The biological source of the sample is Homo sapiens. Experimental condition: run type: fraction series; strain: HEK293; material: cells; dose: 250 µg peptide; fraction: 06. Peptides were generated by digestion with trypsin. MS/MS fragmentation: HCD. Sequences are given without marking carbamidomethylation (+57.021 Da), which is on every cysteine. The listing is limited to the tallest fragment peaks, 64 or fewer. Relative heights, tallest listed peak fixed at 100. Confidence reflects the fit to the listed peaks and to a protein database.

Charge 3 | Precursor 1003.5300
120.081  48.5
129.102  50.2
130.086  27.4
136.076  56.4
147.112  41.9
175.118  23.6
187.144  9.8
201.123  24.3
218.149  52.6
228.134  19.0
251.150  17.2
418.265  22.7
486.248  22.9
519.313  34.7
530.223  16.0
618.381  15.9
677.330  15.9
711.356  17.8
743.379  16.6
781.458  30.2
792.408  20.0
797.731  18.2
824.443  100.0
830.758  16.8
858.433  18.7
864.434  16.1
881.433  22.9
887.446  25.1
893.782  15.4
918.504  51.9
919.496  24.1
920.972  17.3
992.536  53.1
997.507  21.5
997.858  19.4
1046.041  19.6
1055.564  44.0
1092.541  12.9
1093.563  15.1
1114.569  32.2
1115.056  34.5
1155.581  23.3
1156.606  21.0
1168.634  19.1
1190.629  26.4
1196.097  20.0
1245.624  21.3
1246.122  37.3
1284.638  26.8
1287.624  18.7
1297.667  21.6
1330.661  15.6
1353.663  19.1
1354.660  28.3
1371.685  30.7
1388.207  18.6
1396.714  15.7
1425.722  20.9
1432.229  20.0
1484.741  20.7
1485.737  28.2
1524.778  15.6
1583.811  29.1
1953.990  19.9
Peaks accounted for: y1+ +K = 147.112, y2+ +A = 218.149, y4+ +SI = 418.265, y5+ +T = 519.313, y6+ +V = 618.381, y7+ +Y = 781.458, y8+ +H = 918.504, y9+ +H = 1055.564, y10+ +I = 1168.634, y11+ +E = 1297.667, y12+ +Q = 1425.722, b4+ = 486.248, b6+ +PQ = 711.356, b7+ +L = 824.443, b9+ +PA = 992.536, b10+ +Y = 1155.581, b11+ +E = 1284.638, b12+ +S = 1371.685, b13+ +L = 1484.741, b14+ +V = 1583.811, b14++ = 792.408, b16++ +QE = 920.972, b17+ +I = 1953.990, b18++ +H = 1046.041, b19++ +H = 1114.569, b20++ +Y = 1196.097, b21++ +V = 1245.624, y1-H2O+ = 129.102, y1-NH3+ = 130.086, y2-NH3+ = 201.123, b12-H2O+ = 1353.663, b12-NH3+ = 1354.660, b12-H2O++ = 677.330, b22-NH3++ = 1287.624, b23-H2O++ = 1330.661, precursor-H2O+++ = 997.507, precursor-NH3+++ = 997.858, VQ internal = 228.134, IH internal = 251.150, immonium F = 120.081, immonium Y = 136.076, b21++ isotope = 1246.122, b13+ isotope = 1485.737
Candidate: [Gln->pyro-Glu]-QAFRPQLPAYESLVQEIHHYVTSIAK (90%)
Mods: cyclisation to pyroglutamate on the N-terminus; Molecular formula: C139H210N36O39; Monoisotopic mass: 3007.5556 Da; Organism: Homo sapiens; Precursor neutral mass: 3007.568 Da